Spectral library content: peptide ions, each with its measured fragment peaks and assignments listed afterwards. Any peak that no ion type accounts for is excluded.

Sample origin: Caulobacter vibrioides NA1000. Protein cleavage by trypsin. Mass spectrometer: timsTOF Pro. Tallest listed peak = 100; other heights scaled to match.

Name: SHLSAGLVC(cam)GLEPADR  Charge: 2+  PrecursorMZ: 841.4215
<pre>
pk 225.096 2 <b2>
pk 338.182 14 <b3>
pk 425.218 3 <b4>
pk 458.233 12 <y4>
pk 478.241 2 <b5-H2O>
pk 496.254 4 <b5>
pk 535.259 1 <b6-H2O>
pk 553.276 1 <b6>
pk 587.278 4 <y5>
pk 666.359 6 <b7>
pk 757.382 4 <y7>
pk 765.417 2 <b8>
pk 917.416 9 <y8>
pk 1016.485 5 <y9>
pk 1186.592 3 <y11>
pk 1224.616 2 <b12>
pk 1457.753 1 <y14>
pk 1681.834 100 <precursor>
</pre>
Probability: 99%

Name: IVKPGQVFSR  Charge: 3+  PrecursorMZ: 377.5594
<pre>
pk 409.216 28 <y3>
pk 459.760 11 <y8++>
pk 508.287 13 <y4>
pk 619.324 25 <y5-NH3>
pk 636.348 7 <y5>
pk 693.367 100 <y6>
pk 790.427 80 <y7>
</pre>
Probability: 99%

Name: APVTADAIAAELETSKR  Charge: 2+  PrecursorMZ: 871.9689
<pre>
pk 351.198 3 <b4-H2O>
pk 369.212 4 <b4>
pk 484.241 3 <internal-PVTAD>
pk 555.277 18 <b6>
pk 608.301 5 <b7-H2O>
pk 620.333 4 <y5>
pk 626.312 8 <b7>
pk 733.423 10 <y6>
pk 787.937 3 <y15++>
pk 933.502 12 <y8>
pk 1004.539 31 <y9>
pk 1117.619 10 <y10>
pk 1374.726 4 <y13>
pk 1742.934 100 <precursor>
</pre>
Probability: 99%